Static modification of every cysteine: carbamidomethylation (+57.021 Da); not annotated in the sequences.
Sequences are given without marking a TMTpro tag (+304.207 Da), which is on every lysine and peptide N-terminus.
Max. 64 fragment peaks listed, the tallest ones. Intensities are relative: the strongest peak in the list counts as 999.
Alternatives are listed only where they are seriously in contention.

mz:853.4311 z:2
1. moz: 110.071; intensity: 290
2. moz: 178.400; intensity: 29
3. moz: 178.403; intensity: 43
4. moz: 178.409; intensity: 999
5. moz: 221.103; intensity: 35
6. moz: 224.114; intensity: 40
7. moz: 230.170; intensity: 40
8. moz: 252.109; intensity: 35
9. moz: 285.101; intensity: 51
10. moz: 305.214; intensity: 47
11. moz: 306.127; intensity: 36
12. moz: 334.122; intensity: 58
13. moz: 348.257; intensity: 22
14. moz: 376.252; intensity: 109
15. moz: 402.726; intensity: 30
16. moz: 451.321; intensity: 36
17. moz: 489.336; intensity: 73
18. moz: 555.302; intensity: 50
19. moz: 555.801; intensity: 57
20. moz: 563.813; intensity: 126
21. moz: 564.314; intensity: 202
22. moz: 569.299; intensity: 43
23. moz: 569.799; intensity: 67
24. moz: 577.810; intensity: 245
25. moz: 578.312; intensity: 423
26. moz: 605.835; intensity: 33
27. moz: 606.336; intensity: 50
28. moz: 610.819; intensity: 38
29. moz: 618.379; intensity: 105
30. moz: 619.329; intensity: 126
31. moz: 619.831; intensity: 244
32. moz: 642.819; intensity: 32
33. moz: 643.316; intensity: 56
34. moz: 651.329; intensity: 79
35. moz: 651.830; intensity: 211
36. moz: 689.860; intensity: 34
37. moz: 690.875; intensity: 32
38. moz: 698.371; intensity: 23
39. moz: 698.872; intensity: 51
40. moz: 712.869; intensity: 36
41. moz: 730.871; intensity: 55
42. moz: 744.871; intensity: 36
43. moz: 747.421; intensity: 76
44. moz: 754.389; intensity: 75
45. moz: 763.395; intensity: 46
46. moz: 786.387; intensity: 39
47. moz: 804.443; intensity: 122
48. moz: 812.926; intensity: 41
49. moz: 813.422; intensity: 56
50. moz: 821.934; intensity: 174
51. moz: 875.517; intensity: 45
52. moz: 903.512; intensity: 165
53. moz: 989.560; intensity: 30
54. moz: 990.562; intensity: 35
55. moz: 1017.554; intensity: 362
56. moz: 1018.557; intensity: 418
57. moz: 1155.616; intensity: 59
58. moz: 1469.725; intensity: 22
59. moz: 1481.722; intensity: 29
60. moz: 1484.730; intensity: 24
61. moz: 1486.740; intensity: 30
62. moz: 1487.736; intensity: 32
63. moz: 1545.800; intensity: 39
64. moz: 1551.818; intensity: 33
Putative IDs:
#1 AIEEGVNHM[+15.9949]WTV, 0.99
Formula: C69[13C]7H117N17[15N]2O23S
Monoisotopic mass: 1704.8466 Da
Mass error: +0.6 ppm
Intensity explained: 37%
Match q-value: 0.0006
Measured neutral mass: 1704.848 Da
Peptide ends: one end was not made by the enzyme
Order not fixed by the main ion series: T11-V12
Peak identities:
376.25,b_1
489.34,b_2
618.38,b_3
747.42,b_4
804.44,b_5
903.51,b_6
1017.55,b_7
577.81,b_8++
651.33,b_9++
1487.74,b_10
569.30,b_8-NH3++
642.82,b_9-NH3++
1469.73,b_10-H2O
348.26,a_1
875.52,a_6
989.56,a_7
110.07,imm(H)
305.21,cleaved tag
990.56,a_7 isotope
1018.56,b_7 isotope

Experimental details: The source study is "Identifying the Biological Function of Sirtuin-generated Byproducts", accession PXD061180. Species of origin: Homo sapiens. Conditions of this sample: strain: HCT116; material: cell lysate; extract: soluble fraction after 48-58 °C heat gradient; multiplexed treatments: water control, O-acetyl-ADP-ribose, ADP-ribose, nicotinamide, NAD, AMP (1 mM each). Enzyme: trypsin. Fragmentation by HCD; spectra measured on Orbitrap Fusion Lumos.